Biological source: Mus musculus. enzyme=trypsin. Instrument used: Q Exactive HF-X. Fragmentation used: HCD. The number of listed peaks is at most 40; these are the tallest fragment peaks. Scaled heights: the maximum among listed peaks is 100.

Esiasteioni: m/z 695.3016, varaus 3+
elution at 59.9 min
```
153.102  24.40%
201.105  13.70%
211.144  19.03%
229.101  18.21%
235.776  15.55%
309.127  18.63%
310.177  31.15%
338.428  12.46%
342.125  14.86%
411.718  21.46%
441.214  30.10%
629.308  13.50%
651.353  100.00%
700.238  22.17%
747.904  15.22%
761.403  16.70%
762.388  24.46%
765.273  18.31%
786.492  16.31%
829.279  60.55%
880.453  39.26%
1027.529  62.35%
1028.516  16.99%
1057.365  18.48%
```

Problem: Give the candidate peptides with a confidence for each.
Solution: GHNEM(ox)DEPMFTQPLMYK [99%]

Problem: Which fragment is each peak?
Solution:
ion	m/z
PM-CO internal	201.105
PL internal	211.144
PM internal	229.101
b3	309.127
y2	310.177
y3	441.214
y5	651.353
b6	700.238
y6-NH3	762.388
b7	829.279
y7	880.453
y8	1027.529
b9	1057.365

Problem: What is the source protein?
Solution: 2-oxoglutarate dehydrogenase complex component E1 (Ogdh, Q60597), residues 512 to 528 (shared; other genes: 1).

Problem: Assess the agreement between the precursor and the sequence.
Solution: Error -0.9 ppm vs. calculated m/z 695.3022.

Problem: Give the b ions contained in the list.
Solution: b3, b6, b7 and b9.